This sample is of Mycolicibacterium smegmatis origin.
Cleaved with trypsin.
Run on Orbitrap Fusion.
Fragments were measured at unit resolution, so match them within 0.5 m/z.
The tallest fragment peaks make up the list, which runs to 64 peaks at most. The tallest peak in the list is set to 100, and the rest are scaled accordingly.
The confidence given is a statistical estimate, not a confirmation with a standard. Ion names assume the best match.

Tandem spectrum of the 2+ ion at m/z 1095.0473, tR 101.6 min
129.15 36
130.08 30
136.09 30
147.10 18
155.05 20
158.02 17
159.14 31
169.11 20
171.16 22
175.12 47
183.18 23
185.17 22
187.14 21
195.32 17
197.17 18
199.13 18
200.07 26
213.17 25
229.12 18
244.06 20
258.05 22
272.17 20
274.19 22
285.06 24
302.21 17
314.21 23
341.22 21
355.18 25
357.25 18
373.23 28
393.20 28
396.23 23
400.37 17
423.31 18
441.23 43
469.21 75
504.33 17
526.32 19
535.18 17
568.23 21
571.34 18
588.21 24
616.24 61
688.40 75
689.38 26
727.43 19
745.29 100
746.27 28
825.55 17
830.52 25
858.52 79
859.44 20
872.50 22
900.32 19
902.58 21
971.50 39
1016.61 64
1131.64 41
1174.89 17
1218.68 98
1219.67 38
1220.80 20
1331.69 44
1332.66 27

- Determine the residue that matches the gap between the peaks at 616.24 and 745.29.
  Gap 129.05: glutamate (E), residue mass 129.04.

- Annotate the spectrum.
  * 393.20 = y3
* 688.40 = y6
* 872.50 = y8
* 1016.61 = y10
* 1131.64 = y11
* 1218.68 = y12
* 1331.69 = y13
* 469.21 = b4
* 616.24 = b5
* 745.29 = b6
* 858.52 = b7
* 971.50 = b8
* 185.17 = b2-18
* 441.23 = a4
* 588.21 = a5
* 175.12 = y1 or a2
* 689.38 = y6 13C
* 746.27 = b6 13C
* 859.44 = b7 13C
* 1219.67 = y12 13C
* 1332.66 = y13 13C

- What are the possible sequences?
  {"DSEHFELISDGSAIPVVAFR": 0.99}

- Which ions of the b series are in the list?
  b4, b5, b6, b7 and b8.